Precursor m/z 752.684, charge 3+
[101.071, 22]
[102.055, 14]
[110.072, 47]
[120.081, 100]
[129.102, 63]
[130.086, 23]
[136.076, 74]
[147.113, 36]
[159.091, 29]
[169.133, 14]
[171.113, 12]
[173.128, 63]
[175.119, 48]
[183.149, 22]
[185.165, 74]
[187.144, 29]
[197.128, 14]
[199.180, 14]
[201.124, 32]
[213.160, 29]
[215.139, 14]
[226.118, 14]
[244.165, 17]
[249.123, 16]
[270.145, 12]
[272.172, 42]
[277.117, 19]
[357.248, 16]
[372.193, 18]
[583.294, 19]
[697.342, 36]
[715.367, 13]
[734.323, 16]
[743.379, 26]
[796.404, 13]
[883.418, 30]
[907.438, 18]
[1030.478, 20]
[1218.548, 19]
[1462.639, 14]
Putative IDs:
* VLGTFEFDETSFWNSSHPR (0.99)
Mods: none; Formula: C103H142N26O32; Calculated monoisotopic mass: 2255.0283 Da; Share of listed intensity explained: 48%; From protein: Kelch domain-containing protein 2 (KLHDC2, Q9Y2U9); Observed mass: 2255.030 Da; Stretches of unproven order: V1-L2, G3-F7, D8-S11, S15-H17
Assigned peaks: imm(F) 120.08, a2+ 185.17, y1+ 175.12, imm(H) 110.07, y2+ 272.17, y6+ 697.34, y7+ 883.42, b2+ 213.16, imm(W) 159.09, y8+ 1030.48, y5+ 583.29, int FE 277.12, int TF 249.12, y12+ 1462.64, imm(E) 102.06, int LG 171.11

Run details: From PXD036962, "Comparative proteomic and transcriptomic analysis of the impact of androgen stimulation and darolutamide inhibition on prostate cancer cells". The sample derives from Homo sapiens. For digestion, trypsin was used. Peptides were fragmented with HCD and the spectra were recorded on Q Exactive Plus.